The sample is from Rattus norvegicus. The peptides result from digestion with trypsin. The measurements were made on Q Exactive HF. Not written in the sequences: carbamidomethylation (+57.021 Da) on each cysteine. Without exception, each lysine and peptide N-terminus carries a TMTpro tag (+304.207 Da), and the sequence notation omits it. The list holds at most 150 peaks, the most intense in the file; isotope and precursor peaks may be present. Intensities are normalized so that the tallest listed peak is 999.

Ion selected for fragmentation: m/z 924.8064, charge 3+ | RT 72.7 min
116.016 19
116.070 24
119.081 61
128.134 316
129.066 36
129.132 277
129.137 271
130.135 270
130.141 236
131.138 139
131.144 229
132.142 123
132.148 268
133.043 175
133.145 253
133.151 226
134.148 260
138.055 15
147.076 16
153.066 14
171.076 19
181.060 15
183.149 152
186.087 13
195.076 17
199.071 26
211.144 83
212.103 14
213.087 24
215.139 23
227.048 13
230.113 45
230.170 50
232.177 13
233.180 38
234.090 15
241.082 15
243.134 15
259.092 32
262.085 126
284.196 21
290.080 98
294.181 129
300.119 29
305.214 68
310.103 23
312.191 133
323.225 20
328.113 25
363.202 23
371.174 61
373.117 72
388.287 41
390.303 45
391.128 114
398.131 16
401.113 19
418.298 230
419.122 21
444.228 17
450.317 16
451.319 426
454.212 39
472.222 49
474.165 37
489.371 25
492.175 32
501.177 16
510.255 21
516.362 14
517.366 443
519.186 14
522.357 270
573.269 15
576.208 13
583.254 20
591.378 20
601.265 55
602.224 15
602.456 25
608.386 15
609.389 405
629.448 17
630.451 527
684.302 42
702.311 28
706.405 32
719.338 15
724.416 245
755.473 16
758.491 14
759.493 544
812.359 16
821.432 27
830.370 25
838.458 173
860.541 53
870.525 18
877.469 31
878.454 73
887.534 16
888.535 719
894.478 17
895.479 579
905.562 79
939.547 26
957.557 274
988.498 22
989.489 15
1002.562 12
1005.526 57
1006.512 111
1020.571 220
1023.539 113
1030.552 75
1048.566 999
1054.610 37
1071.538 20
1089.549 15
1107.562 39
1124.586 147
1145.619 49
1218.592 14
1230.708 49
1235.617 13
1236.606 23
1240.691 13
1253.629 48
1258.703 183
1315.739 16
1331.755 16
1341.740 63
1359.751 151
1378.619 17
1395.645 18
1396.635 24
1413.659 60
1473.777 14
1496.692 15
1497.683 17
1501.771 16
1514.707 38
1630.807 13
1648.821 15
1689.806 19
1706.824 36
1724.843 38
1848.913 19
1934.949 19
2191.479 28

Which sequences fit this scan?
LVIEECPLTCETQGNDSAK (high, 99%)

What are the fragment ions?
[(1048.57, "b6"), (888.54, "b5"), (895.48, "y6"), (759.49, "b4"), (630.45, "b3"), (517.37, "b2"), (451.32, "y1"), (609.39, "y3"), (128.13, "tag reporter"), (129.13, "tag reporter"), (129.14, "tag reporter"), (130.14, "tag reporter"), (522.36, "y2"), (132.15, "tag reporter"), (134.15, "tag reporter"), (133.15, "tag reporter"), (724.42, "y4"), (130.14, "tag reporter"), (418.30, "b1"), (131.14, "tag reporter"), (133.15, "tag reporter"), (1020.57, "a6"), (1258.70, "b8"), (133.04, "imm. C(cam)"), (838.46, "y5"), (183.15, "int PL-CO"), (1359.75, "b9"), (1124.59, "y8"), (131.14, "tag reporter"), (312.19, "int PLT"), (294.18, "int PLT-H2O"), (262.09, "int TC"), (132.14, "tag reporter"), (391.13, "int TCE"), (1023.54, "y7"), (1006.51, "y7-NH3"), (290.08, "int EC"), (211.14, "int PL"), (1030.55, "b6-H2O"), (878.45, "y6-NH3"), (373.12, "int TCE-H2O"), (305.21, "cleaved tag"), (1341.74, "b9-H2O"), (371.17, "int CPL"), (1413.66, "y10"), (1005.53, "y7-H2O"), (601.27, "int PLTCE"), (860.54, "a5"), (1145.62, "b7"), (1230.71, "a8"), (472.22, "int CPLT"), (1253.63, "y9"), (230.11, "int TQ"), (390.30, "a1"), (1107.56, "y8-NH3"), (1514.71, "y11"), (1724.84, "y13"), (1706.82, "y13-H2O"), (492.18, "int TCET"), (259.09, "int EE"), (706.41, "y4-H2O"), (877.47, "y6-H2O"), (702.31, "int PLTCET"), (821.43, "y5-NH3"), (489.37, "a2"), (602.46, "a3"), (1396.64, "y10-NH3"), (215.14, "int LT"), (1236.61, "y9-NH3"), (419.12, "int EEC"), (591.38, "y3-H2O"), (1934.95, "b14"), (401.11, "int EEC-H2O"), (870.53, "b5-H2O"), (1395.65, "y10-H2O"), (1497.68, "y11-NH3"), (1331.76, "a9"), (1501.77, "b10-H2O"), (1496.69, "y11-H2O"), (241.08, "int EE-H2O"), (234.09, "int TC-CO"), (243.13, "int IE"), (1648.82, "b11"), (519.19, "int CETQ"), (212.10, "int TQ-H2O"), (1630.81, "b11-H2O"), (186.09, "int QG"), (1240.69, "b8-H2O"), (1235.62, "y9-H2O")]